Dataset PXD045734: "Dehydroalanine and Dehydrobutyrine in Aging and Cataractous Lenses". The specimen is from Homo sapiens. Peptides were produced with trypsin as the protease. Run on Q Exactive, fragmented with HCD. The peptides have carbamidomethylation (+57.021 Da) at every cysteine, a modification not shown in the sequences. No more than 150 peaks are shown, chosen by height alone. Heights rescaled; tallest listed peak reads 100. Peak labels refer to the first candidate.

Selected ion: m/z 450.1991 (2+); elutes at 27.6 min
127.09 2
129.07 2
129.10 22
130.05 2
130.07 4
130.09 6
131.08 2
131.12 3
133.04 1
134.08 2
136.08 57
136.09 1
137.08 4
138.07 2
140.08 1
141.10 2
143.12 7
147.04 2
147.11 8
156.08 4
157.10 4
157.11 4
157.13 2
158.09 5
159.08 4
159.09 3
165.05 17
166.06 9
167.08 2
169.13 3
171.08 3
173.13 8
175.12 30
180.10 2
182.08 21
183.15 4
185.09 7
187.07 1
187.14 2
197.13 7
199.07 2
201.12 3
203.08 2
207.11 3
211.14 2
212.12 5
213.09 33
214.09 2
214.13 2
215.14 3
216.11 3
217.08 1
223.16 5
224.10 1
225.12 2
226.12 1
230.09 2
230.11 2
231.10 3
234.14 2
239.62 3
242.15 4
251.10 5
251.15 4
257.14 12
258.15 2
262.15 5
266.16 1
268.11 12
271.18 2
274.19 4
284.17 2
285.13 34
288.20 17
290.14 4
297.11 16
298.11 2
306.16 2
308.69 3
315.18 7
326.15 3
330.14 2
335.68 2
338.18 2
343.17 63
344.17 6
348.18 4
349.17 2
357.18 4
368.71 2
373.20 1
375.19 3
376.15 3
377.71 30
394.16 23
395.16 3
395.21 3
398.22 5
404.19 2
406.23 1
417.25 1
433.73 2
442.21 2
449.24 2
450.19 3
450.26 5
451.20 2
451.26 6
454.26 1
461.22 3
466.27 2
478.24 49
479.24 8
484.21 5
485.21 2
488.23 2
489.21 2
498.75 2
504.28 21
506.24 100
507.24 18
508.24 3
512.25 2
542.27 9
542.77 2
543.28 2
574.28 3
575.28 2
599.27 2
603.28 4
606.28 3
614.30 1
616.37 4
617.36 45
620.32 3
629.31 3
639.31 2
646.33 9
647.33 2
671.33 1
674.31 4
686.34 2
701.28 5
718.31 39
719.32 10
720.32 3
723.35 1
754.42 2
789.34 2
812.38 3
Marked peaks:
- immonium Y, 136.08
- immonium Y isotope, 137.08
- y1, 182.08
- b2, 214.13
- y2, 297.11
- y2 isotope, 298.11
- a3, 315.18
- b3-NH3, 326.15
- b3, 343.17
- b3 isotope, 344.17
- y3-H2O, 376.15
- y3, 394.16
- y3 isotope, 395.16
- a4, 478.24
- a4 isotope, 479.24
- b4-H2O, 488.23
- b4-NH3, 489.21
- b4, 506.24
- b4 isotope, 507.24
- b4 2nd isotope, 508.24
- b6-NH3, 701.28
- b6, 718.31
- b6 isotope, 719.32
- b6 2nd isotope, 720.32
Candidate: RGEYPDY
Confidence: 0.95
Alternatives: none close
Modified residues: none
Monoisotopic mass: 898.3821 Da
Explained intensity: 42%
Termini: one end was not made by the enzyme
Residues the ladder does not order: R1-G2